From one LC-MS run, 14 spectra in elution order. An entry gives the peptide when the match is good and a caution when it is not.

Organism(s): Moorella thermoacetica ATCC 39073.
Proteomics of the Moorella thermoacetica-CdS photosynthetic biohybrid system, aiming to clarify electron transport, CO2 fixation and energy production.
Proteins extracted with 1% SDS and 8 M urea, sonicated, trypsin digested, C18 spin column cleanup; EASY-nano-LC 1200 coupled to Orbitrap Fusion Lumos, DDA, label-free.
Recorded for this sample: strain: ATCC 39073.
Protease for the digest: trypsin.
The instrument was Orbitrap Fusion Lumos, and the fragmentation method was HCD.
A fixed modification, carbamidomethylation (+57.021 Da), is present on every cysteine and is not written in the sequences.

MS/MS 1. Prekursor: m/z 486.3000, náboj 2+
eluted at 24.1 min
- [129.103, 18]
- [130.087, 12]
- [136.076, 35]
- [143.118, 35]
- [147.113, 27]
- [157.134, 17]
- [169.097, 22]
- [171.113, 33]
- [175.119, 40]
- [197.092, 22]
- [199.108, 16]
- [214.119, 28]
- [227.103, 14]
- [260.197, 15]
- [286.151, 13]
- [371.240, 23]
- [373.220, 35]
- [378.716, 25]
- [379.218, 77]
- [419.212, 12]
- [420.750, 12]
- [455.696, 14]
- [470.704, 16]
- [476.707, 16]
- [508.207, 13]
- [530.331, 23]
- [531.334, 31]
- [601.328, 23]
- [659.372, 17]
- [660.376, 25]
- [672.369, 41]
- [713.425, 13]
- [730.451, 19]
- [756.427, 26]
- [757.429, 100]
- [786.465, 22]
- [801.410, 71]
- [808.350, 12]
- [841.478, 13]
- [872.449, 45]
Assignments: y1 147.113; y6 730.451; y1-18 129.103; y2 260.197; y7-17 841.478; y6-17 713.425; y1-17 130.087; y7-18^2 420.750
Top candidate: IQQQTLLK
How sure: very likely
Close rivals: none
Order not fixed by the main ion series: I1-Q2, Q3-L6
Likely also present: VAEADLPTR, 2+, precursor 486.26. Ions: b2 171.113; y1 175.119; y3 373.220; y5 601.328; y6 672.369; y7 801.410; y8 872.449

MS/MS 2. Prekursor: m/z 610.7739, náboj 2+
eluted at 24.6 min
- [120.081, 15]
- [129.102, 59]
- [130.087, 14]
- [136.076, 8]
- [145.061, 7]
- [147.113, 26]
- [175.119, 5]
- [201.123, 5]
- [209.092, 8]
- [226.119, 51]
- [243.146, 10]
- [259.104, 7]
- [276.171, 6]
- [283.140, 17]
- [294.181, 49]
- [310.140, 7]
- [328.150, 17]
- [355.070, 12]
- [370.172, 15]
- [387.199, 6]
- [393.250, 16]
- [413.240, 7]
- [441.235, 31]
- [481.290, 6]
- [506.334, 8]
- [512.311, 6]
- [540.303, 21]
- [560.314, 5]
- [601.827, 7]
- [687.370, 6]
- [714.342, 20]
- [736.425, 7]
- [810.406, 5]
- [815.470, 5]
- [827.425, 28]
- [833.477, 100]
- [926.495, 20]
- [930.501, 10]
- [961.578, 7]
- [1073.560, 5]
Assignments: y1 175.119
Top candidate: SSDGDGDAIVER
How sure: toss-up
Close rivals: none

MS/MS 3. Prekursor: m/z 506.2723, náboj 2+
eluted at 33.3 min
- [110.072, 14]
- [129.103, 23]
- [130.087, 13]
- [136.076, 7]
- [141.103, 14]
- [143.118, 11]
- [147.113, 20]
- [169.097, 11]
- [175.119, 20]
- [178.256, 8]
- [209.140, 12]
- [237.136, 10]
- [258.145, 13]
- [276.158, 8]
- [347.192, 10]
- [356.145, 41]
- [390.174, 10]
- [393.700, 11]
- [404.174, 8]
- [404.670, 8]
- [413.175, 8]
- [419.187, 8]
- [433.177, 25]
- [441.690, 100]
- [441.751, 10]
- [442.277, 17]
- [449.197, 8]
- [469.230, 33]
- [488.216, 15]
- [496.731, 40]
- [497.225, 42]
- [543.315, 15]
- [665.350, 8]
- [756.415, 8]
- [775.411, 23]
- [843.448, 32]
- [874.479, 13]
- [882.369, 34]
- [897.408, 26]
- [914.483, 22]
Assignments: y7 775.411; y1 175.119; y4 442.277; imm(H) 110.072; y8 874.479; a2 209.140; b2 237.136
Top candidate: HVEGFPLGR
How sure: very likely
Close rivals: none
Protein match: DNA methylase N-4/N-6 (Moth_0639, Q2RKS2)
Order not fixed by the main ion series: E3-F5, P6-G8

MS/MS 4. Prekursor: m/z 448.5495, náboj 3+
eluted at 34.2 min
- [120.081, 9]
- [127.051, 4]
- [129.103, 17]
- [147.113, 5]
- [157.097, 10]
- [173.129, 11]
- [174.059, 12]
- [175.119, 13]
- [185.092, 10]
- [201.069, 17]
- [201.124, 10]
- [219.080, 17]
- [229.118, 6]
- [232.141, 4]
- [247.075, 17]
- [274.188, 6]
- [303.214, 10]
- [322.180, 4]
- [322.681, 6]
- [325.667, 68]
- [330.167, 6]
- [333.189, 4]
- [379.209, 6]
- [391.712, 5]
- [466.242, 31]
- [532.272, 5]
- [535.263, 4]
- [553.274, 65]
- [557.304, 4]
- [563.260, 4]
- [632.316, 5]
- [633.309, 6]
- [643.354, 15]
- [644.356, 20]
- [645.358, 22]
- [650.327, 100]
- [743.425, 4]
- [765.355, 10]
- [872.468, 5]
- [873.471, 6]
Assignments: y5 645.358; y1 175.119; imm(F) 120.081; y2 274.188; y4 532.272; y6^2 391.712
Top candidate: GNENFHLEEVR
How sure: very likely
Close rivals: none
Order not fixed by the main ion series: G1-F5
Likely also present: MDPSSFGR, 2+, precursor 448.70. Ions: y2 232.141; b2 247.075; y3 379.209; y4 466.242; y5 553.274; y6 650.327; y7 765.355

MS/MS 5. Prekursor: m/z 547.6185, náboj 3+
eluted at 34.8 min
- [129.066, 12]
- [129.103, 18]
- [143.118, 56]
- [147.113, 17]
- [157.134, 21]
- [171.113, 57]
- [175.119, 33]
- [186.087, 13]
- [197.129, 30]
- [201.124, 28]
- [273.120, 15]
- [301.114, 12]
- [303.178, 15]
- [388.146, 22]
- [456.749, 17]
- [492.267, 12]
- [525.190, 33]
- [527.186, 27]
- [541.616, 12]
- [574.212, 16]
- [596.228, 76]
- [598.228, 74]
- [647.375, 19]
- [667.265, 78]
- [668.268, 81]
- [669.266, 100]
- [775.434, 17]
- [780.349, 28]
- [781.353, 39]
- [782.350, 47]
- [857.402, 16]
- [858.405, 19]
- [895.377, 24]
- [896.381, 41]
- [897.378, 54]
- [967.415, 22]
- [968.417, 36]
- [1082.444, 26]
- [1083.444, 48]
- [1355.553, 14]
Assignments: y2-17 201.124; y7 647.375; y1-18 129.103; y1 147.113; y8 775.434; y9^2 456.749; prec-18^3 541.616; y10^2 492.267
Top candidate: QLETWAHQGAISTAK
How sure: very likely
Close rivals: none
Protein match: cGAS/DncV-like nucleotidyltransferase C-terminal helical domain-containing protein (Moth_0635, Q2RKS6)
Order not fixed by the main ion series: Q1-W5, G9-A14

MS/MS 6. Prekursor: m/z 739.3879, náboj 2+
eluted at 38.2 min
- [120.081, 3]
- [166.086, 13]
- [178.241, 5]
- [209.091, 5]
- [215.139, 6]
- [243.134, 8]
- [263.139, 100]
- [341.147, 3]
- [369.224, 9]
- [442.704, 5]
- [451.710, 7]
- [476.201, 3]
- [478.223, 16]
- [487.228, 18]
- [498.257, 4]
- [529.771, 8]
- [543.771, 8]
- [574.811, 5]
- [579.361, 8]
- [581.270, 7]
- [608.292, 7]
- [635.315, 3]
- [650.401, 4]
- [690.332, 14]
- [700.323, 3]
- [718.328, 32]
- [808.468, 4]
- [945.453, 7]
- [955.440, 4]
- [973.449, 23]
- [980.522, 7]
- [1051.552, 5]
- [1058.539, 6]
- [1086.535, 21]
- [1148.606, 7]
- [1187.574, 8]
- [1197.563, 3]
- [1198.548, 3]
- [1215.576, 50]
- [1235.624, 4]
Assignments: y3 369.224; y5 579.361; b2 243.134; y10 980.522; y12 1148.606; a2 215.139; y12^2 574.811; y11 1051.552; b5 498.257; y8 808.468; y6 650.401
Top candidate: LESPAGDSAAPIPPR
How sure: near certain
Close rivals: none
Protein match: 4Fe-4S ferredoxin, iron-sulfur binding protein (Moth_0153, Q2RM48)
Order not fixed by the main ion series: L1-E2, G6-D7, S8-A9, P11-I12, P13-R15

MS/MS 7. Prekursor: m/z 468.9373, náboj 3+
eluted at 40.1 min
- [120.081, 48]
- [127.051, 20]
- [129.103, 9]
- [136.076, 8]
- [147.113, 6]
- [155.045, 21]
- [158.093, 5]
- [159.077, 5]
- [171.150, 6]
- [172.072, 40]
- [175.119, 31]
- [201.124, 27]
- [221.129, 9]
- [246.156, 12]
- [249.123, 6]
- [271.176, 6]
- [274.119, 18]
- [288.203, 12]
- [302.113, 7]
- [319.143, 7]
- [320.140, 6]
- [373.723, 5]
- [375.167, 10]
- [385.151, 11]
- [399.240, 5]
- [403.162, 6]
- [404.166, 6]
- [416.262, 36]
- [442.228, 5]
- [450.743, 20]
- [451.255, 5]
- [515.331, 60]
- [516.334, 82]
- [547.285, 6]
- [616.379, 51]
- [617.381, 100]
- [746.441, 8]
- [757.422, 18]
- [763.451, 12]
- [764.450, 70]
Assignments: y1 175.119; y7 757.422; y2 246.156; a2 171.150; y5 547.285; y1-17 158.093
Top candidate: VVQAHIPIVSDAR
How sure: very likely
Close rivals: none
Order not fixed by the main ion series: V1-I6, P7-I8, V9-D11
Likely also present: GNFTVQIR, 2+, precursor 467.76. Ions: b2 172.072; y2 288.203; b3 319.143; y3 416.262; y4 515.331; y5 616.379; y6 763.451

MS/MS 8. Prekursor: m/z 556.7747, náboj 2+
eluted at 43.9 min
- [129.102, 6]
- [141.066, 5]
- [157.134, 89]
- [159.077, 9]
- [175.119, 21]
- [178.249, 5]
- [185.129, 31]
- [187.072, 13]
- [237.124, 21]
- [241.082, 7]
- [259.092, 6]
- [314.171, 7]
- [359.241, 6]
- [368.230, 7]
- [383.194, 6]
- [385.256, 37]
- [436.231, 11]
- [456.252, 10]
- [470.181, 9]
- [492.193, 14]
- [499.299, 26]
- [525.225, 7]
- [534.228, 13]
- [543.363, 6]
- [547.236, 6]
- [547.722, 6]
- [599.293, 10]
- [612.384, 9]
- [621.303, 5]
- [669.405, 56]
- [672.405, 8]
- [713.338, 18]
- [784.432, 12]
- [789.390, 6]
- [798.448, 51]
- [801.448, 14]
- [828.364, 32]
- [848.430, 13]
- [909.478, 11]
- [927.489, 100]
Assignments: a2 237.124; y1 175.119; y7 848.430; y7-64 784.432; y4-18 456.252; y5 621.303
Top candidate: TYNLM[Oxidation]IGER
How sure: very likely
Close rivals: none
Order not fixed by the main ion series: T1-Y2, N3-L4, M5-E8
Likely also present: AIEEGLNPIR, 2+, precursor 556.31. Ions: b2 185.129; b3 314.171; y3 385.256; y4 499.299; y5 612.384; y6 669.405; y7 798.448; y8 927.489

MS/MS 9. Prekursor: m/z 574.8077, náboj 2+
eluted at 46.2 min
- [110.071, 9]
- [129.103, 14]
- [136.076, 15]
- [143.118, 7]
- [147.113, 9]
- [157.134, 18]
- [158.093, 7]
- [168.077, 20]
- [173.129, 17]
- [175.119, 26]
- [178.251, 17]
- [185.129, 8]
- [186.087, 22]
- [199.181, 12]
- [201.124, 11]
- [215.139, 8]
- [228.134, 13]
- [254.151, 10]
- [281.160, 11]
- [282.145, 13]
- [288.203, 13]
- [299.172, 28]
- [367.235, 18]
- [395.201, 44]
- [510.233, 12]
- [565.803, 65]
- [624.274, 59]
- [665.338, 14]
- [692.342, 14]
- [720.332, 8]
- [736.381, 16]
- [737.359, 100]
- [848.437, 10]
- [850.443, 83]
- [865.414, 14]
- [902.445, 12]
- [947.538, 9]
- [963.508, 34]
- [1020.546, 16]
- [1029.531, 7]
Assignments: y6 737.359; y7 850.443; prec-18^2 565.803; y5 624.274; y3 395.201; b3 299.172; y1 175.119; b2 186.087; b2-18 168.077; y9 1020.546; imm(Y) 136.076; int LN 228.134; b3-17 282.145; y4 510.233; b3-18 281.160; y6-17 720.332; a2 158.093
Top candidate: QGIILNDGYR
How sure: near certain
Close rivals: none
Order not fixed by the main ion series: G8-Y9

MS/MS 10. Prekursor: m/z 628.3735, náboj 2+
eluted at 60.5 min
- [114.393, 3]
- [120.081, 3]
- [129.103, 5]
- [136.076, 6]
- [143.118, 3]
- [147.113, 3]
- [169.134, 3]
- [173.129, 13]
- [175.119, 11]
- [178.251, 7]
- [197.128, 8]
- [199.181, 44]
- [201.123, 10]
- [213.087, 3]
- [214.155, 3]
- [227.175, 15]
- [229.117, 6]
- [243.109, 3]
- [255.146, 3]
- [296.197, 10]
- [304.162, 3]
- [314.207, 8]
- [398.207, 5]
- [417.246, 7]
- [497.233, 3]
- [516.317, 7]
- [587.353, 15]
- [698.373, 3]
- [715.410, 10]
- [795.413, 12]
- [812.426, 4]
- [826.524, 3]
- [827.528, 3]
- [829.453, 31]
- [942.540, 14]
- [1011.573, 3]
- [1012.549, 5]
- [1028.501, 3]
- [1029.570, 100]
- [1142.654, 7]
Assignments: y9 1029.570; a2 199.181; y7 829.453; y5 587.353; b2 227.175; y8 942.540; int IS-28 173.129; y1 175.119; y6 715.410; b3-18 296.197; int IS 201.123; b3 314.207; y3 417.246; y4 516.317; y10 1142.654; y9-17 1012.549; y7-17 812.426; int NQ 243.109; y2 304.162
Top candidate: IISLNQAVIER
How sure: near certain
Close rivals: none
Protein match: Glycosyltransferase subfamily 4-like N-terminal domain-containing protein (Moth_0664, Q2RKP9)
Order not fixed by the main ion series: none

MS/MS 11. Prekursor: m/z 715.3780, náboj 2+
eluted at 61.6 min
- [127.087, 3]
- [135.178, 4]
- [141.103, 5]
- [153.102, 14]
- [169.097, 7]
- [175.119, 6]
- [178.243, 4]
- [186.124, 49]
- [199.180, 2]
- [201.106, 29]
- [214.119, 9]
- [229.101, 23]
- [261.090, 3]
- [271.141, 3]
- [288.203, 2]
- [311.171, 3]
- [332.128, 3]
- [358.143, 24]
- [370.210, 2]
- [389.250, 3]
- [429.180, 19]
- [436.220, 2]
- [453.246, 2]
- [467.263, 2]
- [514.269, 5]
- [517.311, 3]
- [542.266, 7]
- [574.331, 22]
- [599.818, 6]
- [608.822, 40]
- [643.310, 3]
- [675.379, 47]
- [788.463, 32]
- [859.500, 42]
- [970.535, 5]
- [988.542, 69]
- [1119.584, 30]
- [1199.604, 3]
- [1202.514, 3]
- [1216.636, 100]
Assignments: y11 1216.636; y9 988.542; a2 186.124; y6 675.379; y8 859.500; y11^2 608.822; y7 788.463; y10 1119.584; int PM-28 201.106; int PME 358.143; int PM 229.101; y5 574.331; int PMEA 429.180; b2 214.119; int PMEAL 542.266; y1 175.119; y11-18^2 599.818; y9-18 970.535; y3 389.250; y4 517.311; int MEA 332.128; int PMEALT 643.310; y11-17 1199.604; b3 311.171; int ME 261.090; y2 288.203
Top candidate: NVPMEALTGQTIR
How sure: near certain
Close rivals: none
Protein match: RNA binding S1 (Moth_0352, Q2RLK3)
Order not fixed by the main ion series: N1-V2

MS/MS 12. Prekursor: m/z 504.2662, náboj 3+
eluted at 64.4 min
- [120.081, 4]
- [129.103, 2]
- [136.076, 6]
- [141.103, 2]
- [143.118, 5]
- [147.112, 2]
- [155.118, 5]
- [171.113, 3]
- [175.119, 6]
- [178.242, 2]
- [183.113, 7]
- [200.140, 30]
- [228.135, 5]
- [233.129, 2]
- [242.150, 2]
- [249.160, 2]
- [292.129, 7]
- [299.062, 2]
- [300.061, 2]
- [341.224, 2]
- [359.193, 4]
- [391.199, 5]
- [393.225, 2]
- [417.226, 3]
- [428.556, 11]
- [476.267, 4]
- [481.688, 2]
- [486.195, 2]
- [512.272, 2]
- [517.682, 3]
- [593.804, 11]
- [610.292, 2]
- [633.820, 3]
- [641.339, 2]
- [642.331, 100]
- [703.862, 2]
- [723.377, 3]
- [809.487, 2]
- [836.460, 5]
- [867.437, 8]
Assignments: y10^2 642.331; a2 200.140; y9^2 593.804; y10^3 428.556; y7 867.437; y1 175.119; imm(Y) 136.076; b2 228.135; imm(F) 120.081; y10-17^2 633.820; int PYR 417.226; y8^2 512.272; y3 393.225; y5 641.339
Top candidate: NLPYRPETFFAR
How sure: near certain
Close rivals: none
Order not fixed by the main ion series: N1-L2, P6-E7, T8-F9, F10-A11

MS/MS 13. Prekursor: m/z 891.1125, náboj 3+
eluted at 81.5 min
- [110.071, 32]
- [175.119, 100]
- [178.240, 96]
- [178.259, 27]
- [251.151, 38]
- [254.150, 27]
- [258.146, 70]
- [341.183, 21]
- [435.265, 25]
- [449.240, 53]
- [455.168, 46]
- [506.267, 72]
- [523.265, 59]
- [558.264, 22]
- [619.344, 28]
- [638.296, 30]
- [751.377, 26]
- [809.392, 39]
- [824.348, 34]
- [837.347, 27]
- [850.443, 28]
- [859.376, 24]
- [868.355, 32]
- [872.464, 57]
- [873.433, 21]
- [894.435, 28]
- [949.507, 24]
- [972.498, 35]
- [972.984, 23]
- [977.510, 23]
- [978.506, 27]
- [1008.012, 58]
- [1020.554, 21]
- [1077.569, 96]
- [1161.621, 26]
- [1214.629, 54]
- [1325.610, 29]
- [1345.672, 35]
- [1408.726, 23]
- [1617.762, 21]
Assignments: y1 175.119; y10 1077.569; b3 258.146; y4 523.265; y20^2 1008.012; y11 1214.629; y15^2 809.392; y12 1345.672; y19^2 972.498; imm(H) 110.071; y5 638.296; y7 850.443; y17^2 894.435; y6 751.377; y8 949.507; y9 1020.554; y15 1617.762
Top candidate: SGLAGGDVAGVGLSGQMHGAVVLDANYR
How sure: near certain
Close rivals: none
Protein match: Xylulose kinase (xylB, Q2RGW8)
Order not fixed by the main ion series: S1-L3, A4-V8, G10-V11, G12-L13, S14-Q16, A25-Y27

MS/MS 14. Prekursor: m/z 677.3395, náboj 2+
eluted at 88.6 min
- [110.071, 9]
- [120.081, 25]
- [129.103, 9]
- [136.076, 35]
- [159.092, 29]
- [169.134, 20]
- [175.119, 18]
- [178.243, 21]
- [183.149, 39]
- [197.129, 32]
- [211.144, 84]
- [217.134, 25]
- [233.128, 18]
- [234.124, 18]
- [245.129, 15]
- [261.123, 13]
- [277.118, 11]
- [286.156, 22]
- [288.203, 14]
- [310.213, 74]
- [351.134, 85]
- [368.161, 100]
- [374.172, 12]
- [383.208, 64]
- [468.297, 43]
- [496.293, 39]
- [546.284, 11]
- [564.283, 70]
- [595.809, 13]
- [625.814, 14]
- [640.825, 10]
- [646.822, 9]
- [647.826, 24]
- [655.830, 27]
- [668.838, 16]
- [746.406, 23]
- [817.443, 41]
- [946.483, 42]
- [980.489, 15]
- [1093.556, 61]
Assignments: y9 1093.556; y8 946.483; y7 817.443; imm(Y) 136.076; imm(F) 120.081; y6 746.406; y1 175.119; a2 233.128; y2 288.203; y10^2 595.809; b2 261.123; int PFE 374.172; y4 546.284
Top candidate: YPFEASLEELR
How sure: near certain
Close rivals: none
Protein match: Uncharacterized protein (Moth_2280, Q2RG72)
Order not fixed by the main ion series: S6-L7